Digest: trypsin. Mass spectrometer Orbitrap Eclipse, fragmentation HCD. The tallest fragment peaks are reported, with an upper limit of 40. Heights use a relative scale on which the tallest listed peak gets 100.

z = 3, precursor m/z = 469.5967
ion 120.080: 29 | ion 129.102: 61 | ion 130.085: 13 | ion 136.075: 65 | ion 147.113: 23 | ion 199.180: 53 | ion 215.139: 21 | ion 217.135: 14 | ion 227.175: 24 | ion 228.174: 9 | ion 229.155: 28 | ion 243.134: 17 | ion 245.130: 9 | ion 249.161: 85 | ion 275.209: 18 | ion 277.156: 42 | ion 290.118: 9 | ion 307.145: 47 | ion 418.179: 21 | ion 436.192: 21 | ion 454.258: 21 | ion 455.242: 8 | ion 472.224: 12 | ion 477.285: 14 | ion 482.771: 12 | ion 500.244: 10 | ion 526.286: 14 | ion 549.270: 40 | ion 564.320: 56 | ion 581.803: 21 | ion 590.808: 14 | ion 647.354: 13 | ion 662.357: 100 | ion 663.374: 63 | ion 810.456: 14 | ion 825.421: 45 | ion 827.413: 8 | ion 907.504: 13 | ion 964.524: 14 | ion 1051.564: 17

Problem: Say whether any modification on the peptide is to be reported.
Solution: No, none.

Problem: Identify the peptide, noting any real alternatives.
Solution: ILESGPFVSCVKK, secure

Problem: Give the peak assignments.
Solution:
imm(F): 120.080
y1-H2O: 129.102
y1-NH3: 130.085
y1: 147.113
a2: 199.180
b2: 227.175
y2: 275.209
int(VSC): 290.118
y8 2+: 454.258
y4: 477.285
y9 2+: 482.771
y10 2+: 526.286
y5: 564.320
y11-H2O 2+: 581.803
y11 2+: 590.808
y12 2+: 647.354
y6: 663.374
y7: 810.456
y8: 907.504
y9: 964.524
y10: 1051.564